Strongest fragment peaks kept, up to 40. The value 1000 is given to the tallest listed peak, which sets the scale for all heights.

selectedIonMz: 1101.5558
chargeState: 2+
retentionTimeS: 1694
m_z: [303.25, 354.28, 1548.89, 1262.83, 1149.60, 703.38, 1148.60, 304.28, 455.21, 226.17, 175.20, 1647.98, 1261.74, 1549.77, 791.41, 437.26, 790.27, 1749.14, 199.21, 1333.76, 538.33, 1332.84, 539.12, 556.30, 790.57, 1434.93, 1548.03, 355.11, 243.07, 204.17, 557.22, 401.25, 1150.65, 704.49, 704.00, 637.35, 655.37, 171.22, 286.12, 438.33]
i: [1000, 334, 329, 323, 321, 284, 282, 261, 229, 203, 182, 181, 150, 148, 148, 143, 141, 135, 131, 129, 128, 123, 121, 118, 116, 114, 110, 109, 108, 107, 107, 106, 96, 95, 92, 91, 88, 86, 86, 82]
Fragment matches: 171.22 is a2, 175.20 is y1, 199.21 is b2, 286.12 is y2-NH3, 303.25 is y2, 401.25 is y3-NH3, 437.26 is b4-H2O, 455.21 is b4, 538.33 is b5-H2O, 556.30 is b5, 637.35 is b6-H2O, 655.37 is b6, 703.38 is y6, 790.57 is y7, 1148.60 is y11, 1261.74 is y12, 1332.84 is y13, 1333.76 is y13 isotope, 1548.03 is y15
ID: TPQQTVNTALGSTISPTSDQR
Reliability: confident
Chemical formula: C90H152N28O36
Share of listed intensity explained: 50%
Backbone bonds with an ion: 11 of 20

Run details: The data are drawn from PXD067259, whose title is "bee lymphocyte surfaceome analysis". Biological source: Apis mellifera. Experimental condition: material: hemocytes; extract: cell-surface tryptic shaving peptides. The digestion used trypsin. The mass spectrometer used was Orbitrap Exploris 240, with HCD as the fragmentation method. The fragment scans are low resolution (about ±0.5 m/z).